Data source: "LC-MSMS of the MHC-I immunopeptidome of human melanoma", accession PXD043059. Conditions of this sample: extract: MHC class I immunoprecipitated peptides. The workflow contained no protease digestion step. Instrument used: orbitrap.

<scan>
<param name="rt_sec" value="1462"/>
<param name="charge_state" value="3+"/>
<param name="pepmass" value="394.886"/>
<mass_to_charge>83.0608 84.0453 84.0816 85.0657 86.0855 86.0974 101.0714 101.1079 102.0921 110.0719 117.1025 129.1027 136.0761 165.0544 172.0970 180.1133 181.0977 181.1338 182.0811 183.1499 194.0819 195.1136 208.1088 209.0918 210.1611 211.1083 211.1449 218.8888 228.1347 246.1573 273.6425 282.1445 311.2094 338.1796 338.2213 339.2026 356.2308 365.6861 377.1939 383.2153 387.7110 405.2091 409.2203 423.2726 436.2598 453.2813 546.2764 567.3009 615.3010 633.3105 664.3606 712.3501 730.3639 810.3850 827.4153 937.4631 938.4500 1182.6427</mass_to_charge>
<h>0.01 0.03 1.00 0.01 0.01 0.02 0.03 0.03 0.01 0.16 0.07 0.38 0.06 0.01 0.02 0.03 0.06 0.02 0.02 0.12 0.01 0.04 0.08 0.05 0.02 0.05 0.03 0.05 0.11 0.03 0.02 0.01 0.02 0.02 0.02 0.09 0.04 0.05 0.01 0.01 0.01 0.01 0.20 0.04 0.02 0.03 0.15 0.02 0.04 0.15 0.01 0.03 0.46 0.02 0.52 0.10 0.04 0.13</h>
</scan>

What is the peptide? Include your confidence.
KVQPPSHARY
Estimated confidence: very high, 99%
Could also be: none

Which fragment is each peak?
Imm-Q-NH3 at 84.05; Imm-K-NH3 at 84.08; Imm-Q at 101.07; a1 at 101.11; Imm-H at 110.07; Imm-Y at 136.08; y1 at 182.08; internal PP at 195.11; b2-H2O at 210.16; b2-NH3 at 211.14; internal VQ at 228.13; y4++ at 273.64; internal PPS at 282.14; y2 at 338.18; b3-H2O at 338.22; b3-NH3 at 339.20; b3 at 356.23; y6++ at 365.69; b7++ at 387.71; y7-H2O++ at 405.21; y3 at 409.22; b4-NH3 at 436.26; b4 at 453.28; y4 at 546.28; y5-H2O at 615.30; y5 at 633.31; y6-H2O at 712.35; y6 at 730.36; y7-NH3 at 810.39; y7 at 827.42; y8-H2O at 937.46; y8-NH3 at 938.45; precursor at 1182.64

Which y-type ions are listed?
y1, y2, y3, y4, y5, y6 and y7.

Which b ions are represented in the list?
b3, b4 and b7.

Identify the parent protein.
USP6 N-terminal-like protein (USP6NL, Q92738), residues 606 to 615.